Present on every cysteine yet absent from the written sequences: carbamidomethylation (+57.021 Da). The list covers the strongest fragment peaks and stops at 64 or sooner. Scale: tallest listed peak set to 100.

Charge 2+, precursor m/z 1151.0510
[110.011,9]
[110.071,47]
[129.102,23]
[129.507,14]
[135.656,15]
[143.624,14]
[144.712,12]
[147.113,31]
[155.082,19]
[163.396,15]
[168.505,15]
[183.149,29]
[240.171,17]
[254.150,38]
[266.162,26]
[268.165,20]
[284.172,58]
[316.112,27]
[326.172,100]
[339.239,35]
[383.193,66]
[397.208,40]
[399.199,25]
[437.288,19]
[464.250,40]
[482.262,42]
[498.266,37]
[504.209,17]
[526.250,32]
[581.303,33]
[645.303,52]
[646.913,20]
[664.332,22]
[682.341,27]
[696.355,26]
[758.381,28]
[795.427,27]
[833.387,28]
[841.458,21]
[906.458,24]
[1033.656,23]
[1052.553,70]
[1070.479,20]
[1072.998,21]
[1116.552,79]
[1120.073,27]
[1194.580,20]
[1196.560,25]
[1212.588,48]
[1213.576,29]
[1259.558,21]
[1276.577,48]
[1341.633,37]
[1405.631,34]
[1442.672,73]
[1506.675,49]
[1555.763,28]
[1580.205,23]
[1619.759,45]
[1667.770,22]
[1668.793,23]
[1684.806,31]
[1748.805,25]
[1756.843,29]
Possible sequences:
1. VGPLDAELTECPNFLM(+15.99)VDHK [firm, 99%]
PTMs: oxidation on M16
Monoisotopic mass: 2300.0817 Da
Bonds covered: 15 of 19
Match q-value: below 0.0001
Protein's organism: Prevotella intermedia
Peak annotations:
mz,ion
110.07,Imm-H
129.10,a2
147.11,y1
155.08,internal-GP
254.15,b3
266.16,y2-18
268.17,internal-GPL
284.17,y2
316.11,internal-DAE
326.17,internal-PLD
383.19,internal-GPLD
397.21,internal-PLDA
399.20,y3
464.25,b5-18
482.26,b5
498.27,y4
504.21,internal-LTEC
526.25,internal-PLDAE
581.30,y5-64
645.30,y5
664.33,b7-18
682.34,b7
758.38,y6
795.43,b8
841.46,y7-64
1052.55,y9-64
1073.00,y18^2
1116.55,y9
1212.59,y10-64
1259.56,y10-17
1276.58,y10
1341.63,y11-64
1405.63,y11
1442.67,y12-64
1506.68,y12
1555.76,y13-64
1619.76,y13
1684.81,y14-64
1748.81,y14

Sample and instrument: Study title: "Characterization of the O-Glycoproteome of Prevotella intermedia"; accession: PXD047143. Origin (species): Prevotella intermedia ATCC 25611 = DSM 20706. Recorded for this sample: strain: ATCC 25611. Digested with trypsin. Instrument of acquisition: Orbitrap Fusion Lumos.